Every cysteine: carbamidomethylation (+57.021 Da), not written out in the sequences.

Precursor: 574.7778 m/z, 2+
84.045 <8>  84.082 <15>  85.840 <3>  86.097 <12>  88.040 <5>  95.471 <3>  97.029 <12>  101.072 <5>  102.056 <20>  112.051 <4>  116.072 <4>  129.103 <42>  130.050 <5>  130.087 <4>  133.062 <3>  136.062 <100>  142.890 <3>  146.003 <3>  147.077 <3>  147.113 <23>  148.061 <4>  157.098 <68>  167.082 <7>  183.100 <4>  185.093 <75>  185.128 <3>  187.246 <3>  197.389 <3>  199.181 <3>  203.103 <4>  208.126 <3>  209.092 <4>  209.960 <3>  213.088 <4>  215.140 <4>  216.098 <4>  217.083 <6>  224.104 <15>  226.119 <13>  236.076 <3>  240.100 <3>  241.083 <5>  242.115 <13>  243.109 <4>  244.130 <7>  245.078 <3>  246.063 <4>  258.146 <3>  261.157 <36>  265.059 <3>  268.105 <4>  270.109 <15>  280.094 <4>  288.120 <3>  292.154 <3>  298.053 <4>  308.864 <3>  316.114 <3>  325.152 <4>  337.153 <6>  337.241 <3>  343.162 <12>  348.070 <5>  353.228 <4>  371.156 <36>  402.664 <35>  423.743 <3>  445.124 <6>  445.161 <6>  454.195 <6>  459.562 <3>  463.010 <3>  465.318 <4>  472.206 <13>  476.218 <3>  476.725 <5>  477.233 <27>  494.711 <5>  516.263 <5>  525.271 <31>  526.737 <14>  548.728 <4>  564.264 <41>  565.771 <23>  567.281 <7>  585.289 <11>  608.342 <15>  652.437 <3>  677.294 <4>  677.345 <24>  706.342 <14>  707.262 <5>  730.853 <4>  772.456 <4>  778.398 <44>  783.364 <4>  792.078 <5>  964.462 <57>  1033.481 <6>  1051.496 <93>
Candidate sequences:
  PSGETLSSENK | 0.99
Precursor error: +4.7 ppm
From protein: DNA excision repair protein ERCC-6-like (ERCC6L, Q2NKX8)
Precursor neutral mass: 1147.541 Da
Order not shown by the fragments: S8-E9
Annotated peaks: 1051.496 is y10, 185.093 is b2, 157.098 is a2, 964.462 is y9, 778.398 is y7, 129.103 is y1-H2O, 564.264 is y5, 371.156 is b4, 261.157 is y2, 477.233 is y4, 677.345 is y6, 565.771 is precursor-H2O²⁺, 147.113 is y1, 102.056 is immonium E, 270.109 is int GET-H2O, 84.082 is immonium K-NH3, 224.104 is b3-H2O, 472.206 is b5, 242.115 is b3, 86.097 is immonium L/I, 343.162 is a4, 585.289 is b6, 84.045 is immonium E-H2O, 244.130 is y2-NH3, 567.281 is b6-H2O, 167.082 is b2-H2O, 1033.481 is y10-H2O, 217.083 is int SE, 454.195 is b5-H2O, 215.140 is int TL, 130.087 is y1-NH3, 288.120 is int GET

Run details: The biological material was derived from Homo sapiens. Experimental condition: strain: A549; material: cells; treatment: TNF-alpha; extract: TiO2 phosphopeptide enrichment. Fragmented by HCD.